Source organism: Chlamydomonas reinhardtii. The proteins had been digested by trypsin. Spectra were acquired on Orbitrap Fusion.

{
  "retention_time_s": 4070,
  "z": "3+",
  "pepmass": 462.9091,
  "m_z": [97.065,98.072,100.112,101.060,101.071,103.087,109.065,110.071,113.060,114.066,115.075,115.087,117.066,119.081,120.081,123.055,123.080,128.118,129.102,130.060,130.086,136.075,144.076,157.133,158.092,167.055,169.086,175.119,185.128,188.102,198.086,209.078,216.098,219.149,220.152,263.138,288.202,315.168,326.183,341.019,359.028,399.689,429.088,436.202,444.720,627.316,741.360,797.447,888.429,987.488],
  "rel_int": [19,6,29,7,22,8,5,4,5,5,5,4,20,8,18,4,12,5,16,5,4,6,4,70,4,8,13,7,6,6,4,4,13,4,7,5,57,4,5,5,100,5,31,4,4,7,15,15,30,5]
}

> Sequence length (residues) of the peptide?
12 amino acid residues.

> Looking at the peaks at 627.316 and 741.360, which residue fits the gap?
They sit 114.044 apart, and that matches asparagine (N) (residue mass 114.043).

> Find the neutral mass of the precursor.
By the relation M = (m/z − 1.00728) × 3, M is 1385.705 Da.

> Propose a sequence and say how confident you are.
AINTVFNHSDLR (secure, 99%)

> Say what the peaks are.
110.071 [immonium H] | 120.081 [immonium F] | 157.133 [a2] | 158.092 [y1-NH3] | 175.119 [y1] | 185.128 [b2] | 288.202 [y2] | 436.202 [y7-NH3 2+] | 444.720 [y7 2+] | 627.316 [y5] | 741.360 [y6] | 888.429 [y7] | 987.488 [y8]

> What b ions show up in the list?
b2.

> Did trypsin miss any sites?
No site was missed.

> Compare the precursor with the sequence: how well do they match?
The computed m/z is 462.9090; the error is therefore +0.2 ppm.